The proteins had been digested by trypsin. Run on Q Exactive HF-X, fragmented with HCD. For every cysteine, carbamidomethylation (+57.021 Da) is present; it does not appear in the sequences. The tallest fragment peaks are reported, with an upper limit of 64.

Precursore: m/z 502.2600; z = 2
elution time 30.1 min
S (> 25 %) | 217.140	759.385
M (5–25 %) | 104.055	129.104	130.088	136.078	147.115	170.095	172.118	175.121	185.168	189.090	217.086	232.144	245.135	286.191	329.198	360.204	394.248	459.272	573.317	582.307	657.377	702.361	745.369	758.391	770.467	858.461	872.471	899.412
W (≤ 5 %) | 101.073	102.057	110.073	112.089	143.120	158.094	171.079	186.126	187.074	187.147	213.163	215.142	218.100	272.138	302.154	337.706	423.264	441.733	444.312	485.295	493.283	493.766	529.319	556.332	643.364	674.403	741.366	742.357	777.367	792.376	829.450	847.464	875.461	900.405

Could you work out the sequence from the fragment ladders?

Precursor neutral mass is 1002.505 Da (m/z 502.2600, charge state 2+).

y series | from C-terminus | start H2O + H+ (19.018):
y1 175.121: +156.103 = R
y2 232.144: +57.023 = G
y3 360.204: +128.060 = Q
y4 459.272: +99.068 = V
y5 573.317: +114.045 = N
y6 702.361: +129.044 = E
y7 759.385: +57.024 = G
y8 872.471: +113.086 = L/I
Step from the final y ion to the whole peptide (MH+): 131.04 = M

Series: b; read from: N-terminus; start: a proton (1.007):
b2 245.135: +244.128 = possibly F + P, or L/I + M
b3 302.154: +57.019 = G

Peptide match MIGENVQGR; calc. mass 1002.492 Da. The mass differences alone cannot distinguish L from I.

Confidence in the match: 0.99
Peak labels:
101.073,imm Q
102.057,imm E
104.055,imm M
112.089,imm R-NH3
158.094,y1-NH3
175.121,y1
187.074,int. GE
217.140,a2
232.144,y2
245.135,b2
302.154,b3
360.204,y3
459.272,y4
573.317,y5
702.361,y6
741.366,y7-H2O
742.357,y7-NH3
759.385,y7
872.471,y8
Probably mixed in: NMDNSIGPR (2+), giving y3 329.198, y5 529.319, y6 643.364, y7 758.391